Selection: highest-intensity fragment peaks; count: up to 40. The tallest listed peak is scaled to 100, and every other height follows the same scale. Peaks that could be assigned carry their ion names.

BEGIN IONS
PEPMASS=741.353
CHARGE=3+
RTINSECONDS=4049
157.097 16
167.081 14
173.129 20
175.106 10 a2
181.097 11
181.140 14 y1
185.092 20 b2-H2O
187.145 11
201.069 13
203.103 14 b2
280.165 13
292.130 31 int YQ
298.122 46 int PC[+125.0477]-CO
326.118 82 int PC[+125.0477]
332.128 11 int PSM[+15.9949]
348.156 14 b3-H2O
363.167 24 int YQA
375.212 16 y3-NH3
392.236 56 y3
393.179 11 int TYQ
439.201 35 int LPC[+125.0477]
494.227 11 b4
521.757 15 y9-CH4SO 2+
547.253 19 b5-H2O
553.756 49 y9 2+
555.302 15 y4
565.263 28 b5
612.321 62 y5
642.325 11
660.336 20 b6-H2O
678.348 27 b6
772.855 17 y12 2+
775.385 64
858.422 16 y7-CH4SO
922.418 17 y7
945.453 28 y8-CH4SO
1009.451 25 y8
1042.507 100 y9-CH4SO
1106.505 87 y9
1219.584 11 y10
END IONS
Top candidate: TTYQALPC[+125.0477]LPSM[+15.9949]YGYPNR[+6.0201] (prob. 90%)
Protein match: Coatomer subunit alpha (COPA, P53621)
Species: Homo sapiens
Precursor neutral mass: 2221.037 Da

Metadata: Species sampled: Homo sapiens. Sample details: strain: HAP1; material: cells; dose: 5 µM; time: 4 hours; extract: diGly (ubiquitin remnant) peptide enrichment. Protease: trypsin. Measured on Q Exactive Plus (HCD).